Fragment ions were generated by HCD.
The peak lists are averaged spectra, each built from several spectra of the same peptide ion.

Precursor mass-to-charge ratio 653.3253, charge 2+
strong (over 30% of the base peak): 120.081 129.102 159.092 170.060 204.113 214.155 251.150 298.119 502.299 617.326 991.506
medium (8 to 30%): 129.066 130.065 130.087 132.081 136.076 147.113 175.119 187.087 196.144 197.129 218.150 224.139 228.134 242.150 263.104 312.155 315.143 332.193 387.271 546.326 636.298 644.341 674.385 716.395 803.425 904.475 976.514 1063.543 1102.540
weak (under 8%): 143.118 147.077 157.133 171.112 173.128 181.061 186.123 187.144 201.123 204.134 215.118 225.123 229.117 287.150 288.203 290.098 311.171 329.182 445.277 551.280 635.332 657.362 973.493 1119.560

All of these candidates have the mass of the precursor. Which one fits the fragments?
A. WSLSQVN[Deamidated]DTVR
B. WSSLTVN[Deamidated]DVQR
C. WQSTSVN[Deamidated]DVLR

C - WQSTSVN[Deamidated]DVLR. Ion matches (b and y): 2 for A, 2 for B and 11 for C.

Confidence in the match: 0.99
Ion assignments: 175.119 (y1 +R) | 288.203 (y2 +L) | 387.271 (y3 +V) | 502.299 (y4 +D) | 617.326 (y5 +N[Deamidated]) | 716.395 (y6 +V) | 803.425 (y7 +S) | 904.475 (y8 +T) | 991.506 (y9 +S) | 1119.560 (y10 +Q) | 315.143 (b2 +WQ) | 973.493 (y9-18) | 1102.540 (y10-17) | 551.280 (y10-18^2) | 298.119 (b2-17) | 287.150 (a2) | 159.092 (W immonium)